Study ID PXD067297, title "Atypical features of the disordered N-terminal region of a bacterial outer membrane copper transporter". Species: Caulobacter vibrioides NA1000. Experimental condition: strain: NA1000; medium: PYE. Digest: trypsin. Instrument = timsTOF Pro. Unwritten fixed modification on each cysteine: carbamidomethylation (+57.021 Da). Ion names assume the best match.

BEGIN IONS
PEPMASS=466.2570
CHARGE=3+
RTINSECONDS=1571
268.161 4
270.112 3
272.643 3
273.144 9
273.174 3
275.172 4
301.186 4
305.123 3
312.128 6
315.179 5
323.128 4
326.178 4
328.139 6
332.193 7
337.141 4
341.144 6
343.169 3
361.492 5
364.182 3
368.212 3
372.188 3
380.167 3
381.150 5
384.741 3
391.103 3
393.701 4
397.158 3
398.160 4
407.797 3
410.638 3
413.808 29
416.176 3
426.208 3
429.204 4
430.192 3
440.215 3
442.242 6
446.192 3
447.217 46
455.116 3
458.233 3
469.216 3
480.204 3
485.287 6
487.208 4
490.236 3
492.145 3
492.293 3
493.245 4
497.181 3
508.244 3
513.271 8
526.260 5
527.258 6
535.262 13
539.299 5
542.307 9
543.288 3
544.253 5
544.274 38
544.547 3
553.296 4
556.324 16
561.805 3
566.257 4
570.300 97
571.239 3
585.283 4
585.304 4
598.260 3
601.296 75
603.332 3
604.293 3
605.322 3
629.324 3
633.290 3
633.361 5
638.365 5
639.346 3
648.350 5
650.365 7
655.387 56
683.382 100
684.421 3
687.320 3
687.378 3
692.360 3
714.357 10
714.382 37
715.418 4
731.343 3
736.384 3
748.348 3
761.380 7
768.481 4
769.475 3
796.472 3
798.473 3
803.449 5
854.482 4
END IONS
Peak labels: 601.296 y6, 714.382 y7 +L, 485.287 y10^2+ +AAL, 570.300 b7, 683.382 b8 +L, 796.472 b9 +L, 655.387 a8
Proposed peptide: LEGAGAALLPGQSGR (confidence 25%)